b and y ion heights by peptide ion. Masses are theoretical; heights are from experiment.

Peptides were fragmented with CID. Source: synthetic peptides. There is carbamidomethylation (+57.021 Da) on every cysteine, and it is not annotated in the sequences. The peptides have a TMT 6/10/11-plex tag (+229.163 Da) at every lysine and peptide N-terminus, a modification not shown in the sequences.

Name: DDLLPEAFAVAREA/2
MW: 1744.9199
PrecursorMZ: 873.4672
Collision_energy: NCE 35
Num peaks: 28
345.197 8 b1
375.199 1 y3
446.236 4 y4
460.224 46 b2
530.775 1 y10 2+
545.304 10 y5
573.308 30 b3
587.317 1 y11 2+
616.341 5 y6
643.859 5 y12 2+
686.392 54 b4
701.372 5 y13 2+
763.410 10 y7
764.422 19 b12 2+
783.445 3 b5
828.943 100 b13 2+
834.447 21 y8
912.488 13 b6
963.489 2 y9
983.525 10 b7
1060.542 76 y10
1130.593 4 b8
1173.626 17 y11
1201.630 9 b9
1286.710 30 y12
1300.699 3 b10
1371.736 2 b11
1401.737 9 y13

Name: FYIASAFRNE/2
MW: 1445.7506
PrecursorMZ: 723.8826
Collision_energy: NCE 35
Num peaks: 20
262.103 3 y2
362.175 1 y6 2+
377.239 45 b1
397.693 4 y7 2+
418.204 5 y3
454.235 2 y8 2+
540.302 70 b2
565.273 21 y4
593.335 76 b8 2+
636.310 33 y5
650.356 77 b9 2+
653.386 100 b3
724.423 1 b4
794.379 68 y7
811.455 30 b5
882.492 40 b6
907.463 48 y8
1029.561 27 b7
1070.526 82 y9
1185.662 1 b8

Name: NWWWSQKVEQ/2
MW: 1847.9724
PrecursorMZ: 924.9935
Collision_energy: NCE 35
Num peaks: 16
344.213 10 b1
530.292 14 b2
716.372 18 b3
732.445 9 y4
737.903 52 b7 2+
787.438 49 b8 2+
851.959 100 b9 2+
860.504 17 y5
902.451 23 b4
947.536 25 y6
989.483 4 b5
1117.542 5 b6
1133.615 23 y7
1319.695 12 y8
1474.800 1 b7
1505.774 5 y9

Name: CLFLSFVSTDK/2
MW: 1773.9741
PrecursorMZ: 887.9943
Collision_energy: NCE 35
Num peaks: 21
376.276 96 y1
389.729 2 y5 2+
390.201 45 b1
491.303 12 y2
503.285 43 b2
592.350 18 y3
650.353 96 b3
679.382 77 y4
763.437 79 b4
778.451 47 y5
850.469 50 b5
925.519 45 y6
997.538 30 b6
1012.551 100 y7
1096.606 62 b7
1125.635 59 y8
1183.638 16 b8
1272.704 50 y9
1284.686 2 b9
1385.788 27 y10
1399.713 78 b10

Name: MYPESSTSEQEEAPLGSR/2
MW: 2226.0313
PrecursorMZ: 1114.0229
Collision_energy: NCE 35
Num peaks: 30
361.211 25 b1
493.749 1 y9 2+
524.274 53 b2
529.309 19 y5
600.346 39 y6
601.786 7 y11 2+
621.327 2 b3
729.389 19 y7
750.369 22 b4
837.401 10 b5
852.390 3 y16 2+
858.432 9 y8
924.433 6 b6
933.921 10 y17 2+
986.490 21 y9
1025.481 8 b7
1202.565 14 y11
1241.556 19 b9
1303.612 13 y12
1369.614 9 b10
1390.645 13 y13
1477.677 34 y14
1498.657 18 b11
1606.719 5 y15
1627.699 30 b12
1698.737 22 b13
1703.772 100 y16
1866.835 24 y17
1908.873 2 b15
1965.895 1 b16

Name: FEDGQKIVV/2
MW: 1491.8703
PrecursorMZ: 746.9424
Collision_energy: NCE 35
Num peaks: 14
377.239 5 b1
506.281 10 b2
558.827 1 y8 2+
582.327 41 b6 2+
621.308 62 b3
638.869 56 b7 2+
678.330 2 b4
687.497 14 y4
688.403 100 b8 2+
806.388 4 b5
815.555 1 y5
872.577 51 y6
987.604 9 y7
1116.646 7 y8

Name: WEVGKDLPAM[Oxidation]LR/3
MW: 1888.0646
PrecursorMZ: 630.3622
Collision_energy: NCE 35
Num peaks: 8
545.292 6 b2
587.337 100 b6 2+
603.328 12 y5
644.361 12 b3
716.412 18 y6
737.418 6 y11 2+
801.442 6 b10 2+
857.984 6 b11 2+